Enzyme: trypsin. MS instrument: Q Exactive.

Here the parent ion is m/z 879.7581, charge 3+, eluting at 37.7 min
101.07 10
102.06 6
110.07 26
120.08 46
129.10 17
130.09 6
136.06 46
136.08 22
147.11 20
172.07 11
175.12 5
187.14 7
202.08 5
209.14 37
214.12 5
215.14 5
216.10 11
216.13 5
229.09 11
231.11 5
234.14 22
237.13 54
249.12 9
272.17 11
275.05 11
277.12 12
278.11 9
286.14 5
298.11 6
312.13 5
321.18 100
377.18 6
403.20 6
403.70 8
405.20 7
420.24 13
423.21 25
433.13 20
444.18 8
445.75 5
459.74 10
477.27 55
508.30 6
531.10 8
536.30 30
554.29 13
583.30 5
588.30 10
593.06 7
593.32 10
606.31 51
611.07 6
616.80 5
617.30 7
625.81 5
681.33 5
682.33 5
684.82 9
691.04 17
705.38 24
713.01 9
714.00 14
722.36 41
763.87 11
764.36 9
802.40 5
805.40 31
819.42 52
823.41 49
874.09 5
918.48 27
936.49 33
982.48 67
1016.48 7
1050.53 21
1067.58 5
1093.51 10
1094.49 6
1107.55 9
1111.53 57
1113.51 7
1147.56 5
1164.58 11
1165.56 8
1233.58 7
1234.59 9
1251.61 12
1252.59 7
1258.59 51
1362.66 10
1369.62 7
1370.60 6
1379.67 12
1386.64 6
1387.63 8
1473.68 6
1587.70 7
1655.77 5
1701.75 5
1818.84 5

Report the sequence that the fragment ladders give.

Precursor record: m/z 879.7581 | charge 3+ | neutral mass 2636.252 Da.

y-ion series, C-terminus onward, starting at 19.018 (water plus a proton):
y1 147.11: +128.09 = K
y2 234.14: +87.03 = S
y3 321.18: +87.04 = S
y4 420.24: +99.06 = V
y5 477.27: +57.03 = G
y6 606.31: +129.04 = E
y7 705.38: +99.07 = V
y8 819.42: +114.04 = N
y9 982.48: +163.06 = Y
y10 1111.53: +129.05 = E
y11 1258.59: +147.06 = F
y12 1386.64: +128.05 = Q
y13 1473.68: +87.04 = S
MH+ - last y ion: 1163.58 = a gap of unknown composition

b ladder, starting at 1.007 for a proton, read from the N-terminus:
b2 237.13: +236.12 = a mass that would fit H + V
b3 423.21: +186.08 = W
b4 536.30: +113.09 = L/I
b5 593.32: +57.02 = G
b6 722.36: +129.04 = E
b7 823.41: +101.05 = T
b8 936.49: +113.08 = L/I
b9 1050.53: +114.04 = N
b10 1107.55: +57.02 = G
b11 1164.58: +57.03 = G
b12 1251.61: +87.03 = S
b13 1379.67: +128.06 = Q
b15 1655.77: +276.10 = a mass that would fit E + F
b16 1818.84: +163.07 = Y

Together the steps give <gap 236.12>WLGETLNGGSQFEYNVEGVSSK, with each open stretch written as its mass. Mass does not tell L from I, so L stands for either.

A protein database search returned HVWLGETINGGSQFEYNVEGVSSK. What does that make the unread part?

HV weighs 236.127, for the gap of 236.12.
Peptide mass: 2636.251 Da (calculated).

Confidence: 99%
Fragment assignments: y1 147.11, y2 234.14, y3 321.18, y4 420.24, y5 477.27, y6 606.31, y7 705.38, y8 819.42, y9 982.48, y10 1111.53, y11 1258.59, y12 1386.64, y13 1473.68, b2 237.13, b3 423.21, b4 536.30, b5 593.32, b6 722.36, b7 823.41, b8 936.49, b9 1050.53, b10 1107.55, b10^2 554.29, b11 1164.58, b12 1251.61, b13 1379.67, b14^2 763.87, b15 1655.77, b16 1818.84, b18^2 1016.48, y1-H2O 129.10, y1-NH3 130.09, y2-H2O 216.13, y6-H2O 588.30, y8-NH3 802.40, y10-H2O 1093.51, y10-NH3 1094.49, y12-NH3 1369.62, y12-H2O^2 684.82, b3-H2O 405.20, b7-H2O 805.40, b7-H2O^2 403.20, b8-H2O 918.48, b8-H2O^2 459.74, b11-NH3 1147.56, b12-NH3 1234.59, b12-H2O^2 617.30, b13-NH3 1362.66, b13-H2O^2 681.33, a2 209.14, a4 508.30, int NG 172.07, int TI-CO 187.14, int GGS 202.08, int NV 214.12, int TI 215.14, int SQ 216.10, int NGG 229.09, int FE-CO 249.12, int FE 277.12, int YN 278.11, int VEG 286.14, int YNV 377.18, immonium Q 101.07, immonium E 102.06, immonium H 110.07, immonium F 120.08, immonium Y 136.08, y12 isotope 1387.63